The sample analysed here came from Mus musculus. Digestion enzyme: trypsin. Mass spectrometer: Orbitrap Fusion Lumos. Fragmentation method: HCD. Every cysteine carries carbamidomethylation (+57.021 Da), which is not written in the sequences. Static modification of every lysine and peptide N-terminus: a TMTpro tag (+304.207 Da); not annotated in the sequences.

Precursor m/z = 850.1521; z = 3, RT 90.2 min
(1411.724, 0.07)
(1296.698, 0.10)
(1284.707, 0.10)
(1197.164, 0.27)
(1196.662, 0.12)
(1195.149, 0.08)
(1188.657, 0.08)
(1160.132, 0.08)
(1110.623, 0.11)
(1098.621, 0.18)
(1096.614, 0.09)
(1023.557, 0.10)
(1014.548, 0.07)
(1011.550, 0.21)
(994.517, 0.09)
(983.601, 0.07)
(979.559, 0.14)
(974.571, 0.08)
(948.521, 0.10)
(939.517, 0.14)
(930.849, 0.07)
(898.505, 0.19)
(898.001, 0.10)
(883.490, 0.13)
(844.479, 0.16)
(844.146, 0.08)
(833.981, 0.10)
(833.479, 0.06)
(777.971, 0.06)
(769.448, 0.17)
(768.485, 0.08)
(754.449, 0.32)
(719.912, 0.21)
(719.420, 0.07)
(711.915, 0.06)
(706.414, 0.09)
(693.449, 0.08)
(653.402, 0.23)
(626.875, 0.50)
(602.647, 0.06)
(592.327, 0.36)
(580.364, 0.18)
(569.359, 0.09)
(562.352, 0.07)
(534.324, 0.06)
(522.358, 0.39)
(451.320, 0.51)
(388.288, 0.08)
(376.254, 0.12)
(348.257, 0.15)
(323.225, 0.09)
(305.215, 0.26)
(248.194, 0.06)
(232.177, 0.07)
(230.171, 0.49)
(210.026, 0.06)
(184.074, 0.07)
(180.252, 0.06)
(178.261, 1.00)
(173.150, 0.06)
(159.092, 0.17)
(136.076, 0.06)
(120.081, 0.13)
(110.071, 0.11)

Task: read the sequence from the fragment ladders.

Precursor neutral mass is 2547.434 Da (m/z 850.1521, charge state 3+).

y series (read from the C-terminus; start 19.018, water plus a proton):
y1 451.320: +432.302 = K(+304.21)
y2 522.358: +71.038 = A
y3 653.402: +131.044 = M
y4 754.449: +101.047 = T
y5 883.490: +129.041 = E
y6 1011.550: +128.060 = Q
y7 1110.623: +99.073 = V
y8 1296.698: +186.075 = W
y9 1411.724: +115.026 = D
Remainder from the last y ion to MH+: 1136.72 = an open gap

The b series is read from the N-terminus and starts from a proton (1.007):
b1 376.254: +375.247 = A with the terminal +304.21
b3 592.327: +216.073 = a gap, perhaps D + T, or E + S

The complement of y 1411.724 lies 545.40 from b 592.327: a gap, perhaps K(+304.21) + L/I

What the steps support is A{216.073}{545.40}DWVQETMAK; they leave the rest open.

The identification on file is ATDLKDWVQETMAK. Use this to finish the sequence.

TD accounts for the 216.073 gap (calc. 216.075).
LK(+304.21) accounts for the 545.40 gap (calc. 545.386).
Total: 2547.419 Da calculated, 2547.434 Da from the precursor.

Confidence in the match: 0.99
Labelled peaks:
mz,ion
159.092,Imm-W
305.215,whole tag
348.257,a1
376.254,b1
451.320,y1
522.358,y2
569.359,b5^2+
592.327,b3
626.875,b6^2+
653.402,y3
719.912,b7^2+
754.449,y4
769.448,b8^2+
833.479,b9^2+
833.981,b9^2+ iso1
844.146,precursor-H2O^3+
844.479,precursor-NH3^3+
883.490,y5
898.001,b10^2+
898.505,b10^2+ iso1
939.517,b11-H2O^2+
948.521,b11^2+
994.517,y6-NH3
1011.550,y6
1110.623,y7
1296.698,y8
1411.724,y9